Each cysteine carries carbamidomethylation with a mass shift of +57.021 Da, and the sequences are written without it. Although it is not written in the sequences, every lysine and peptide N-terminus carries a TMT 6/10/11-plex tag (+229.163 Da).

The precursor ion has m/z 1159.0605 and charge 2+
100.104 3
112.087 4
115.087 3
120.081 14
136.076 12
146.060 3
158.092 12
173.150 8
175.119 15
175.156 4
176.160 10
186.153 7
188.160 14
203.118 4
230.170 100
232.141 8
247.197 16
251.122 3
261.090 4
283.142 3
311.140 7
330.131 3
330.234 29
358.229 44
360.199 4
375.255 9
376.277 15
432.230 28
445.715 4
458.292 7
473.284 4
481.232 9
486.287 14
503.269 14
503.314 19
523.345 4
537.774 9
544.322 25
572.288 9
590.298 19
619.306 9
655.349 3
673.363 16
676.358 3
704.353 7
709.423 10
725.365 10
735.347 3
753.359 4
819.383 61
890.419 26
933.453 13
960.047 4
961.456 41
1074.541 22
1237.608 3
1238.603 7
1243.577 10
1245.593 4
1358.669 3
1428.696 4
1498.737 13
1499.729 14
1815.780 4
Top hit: QQW[Dioxidation]DAAIYFMEEALQGR
Conf.: 90%
Molecular formula: C100[13C]4H154N25[15N]O32S; Precursor mass error: +0.7 ppm; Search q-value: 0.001
Fragment annotation: imm(R-NH3) at 112.087, imm(F) at 120.081, imm(Y) at 136.076, y1-NH3 at 158.092, y1 at 175.119, cleaved tag at 230.170, y2 at 232.141, internal-ME at 261.090, internal-YF-CO at 283.142, internal-YF at 311.140, internal-EEA at 330.131, a1 at 330.234, b1 at 358.229, y3 at 360.199, a2 at 458.292, y4 at 473.284, b2 at 486.287, y5 at 544.322, y6-H2O at 655.349, y6 at 673.363, a3 at 676.358, b3 at 704.353, b4 at 819.383, b5 at 890.419, y8 at 933.453, b6 at 961.456, b7 at 1074.541, b8 at 1237.608, y10 at 1243.577, y13 at 1498.737, y13 iso1 at 1499.729

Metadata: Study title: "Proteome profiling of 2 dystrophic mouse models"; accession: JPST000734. The sample under study is from Mus musculus. The peptides come from proteins digested with trypsin. Which instrument and fragmentation? Q Exactive and HCD.